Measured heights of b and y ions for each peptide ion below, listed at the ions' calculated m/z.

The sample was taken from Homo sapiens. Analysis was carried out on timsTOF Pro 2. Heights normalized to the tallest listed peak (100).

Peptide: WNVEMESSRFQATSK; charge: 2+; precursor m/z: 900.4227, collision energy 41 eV
	301.130 100 = b(2)
	400.198 82 = b(3)
	529.241 64 = b(4)
	660.281 99 = b(5)
	924.490 68 = y(8)
	1011.522 56 = y(9)
	1400.647 57 = y(12)
	1465.653 61 = b(12)
	1499.716 64 = y(13)
	1653.733 68 = b(14)

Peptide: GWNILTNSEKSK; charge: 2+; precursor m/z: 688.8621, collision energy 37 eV
	244.108 34 = b(2)
	358.151 100 = b(3)
	362.240 62 = y(3)
	471.235 17 = b(4)
	491.282 29 = y(4)
	578.314 35 = y(5)
	584.319 16 = b(5)
	685.367 16 = b(6)
	692.357 41 = y(6)
	793.405 78 = y(7)
	799.410 19 = b(7)
	906.489 77 = y(8)
	1019.573 20 = y(9)
	1133.616 27 = y(10)

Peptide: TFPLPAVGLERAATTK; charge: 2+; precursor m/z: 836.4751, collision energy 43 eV
	249.123 100 = b(2)
	346.176 38 = b(3)
	349.208 55 = y(3)
	459.260 55 = b(4)
	647.383 48 = y(6)
	726.419 27 = b(7)
	946.532 62 = y(9)
	1213.690 63 = y(12)
	1323.742 25 = b(13)
	1423.827 6 = y(14)

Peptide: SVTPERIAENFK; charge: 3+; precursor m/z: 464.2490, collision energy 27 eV
	294.181 23 = y(2)
	408.224 24 = y(3)
	503.769 31 = y(8)++
	552.296 59 = y(9)++
	602.820 100 = y(10)++
	608.304 30 = y(5)
	652.354 31 = y(11)++
	854.473 16 = b(8)
	1204.632 13 = y(10)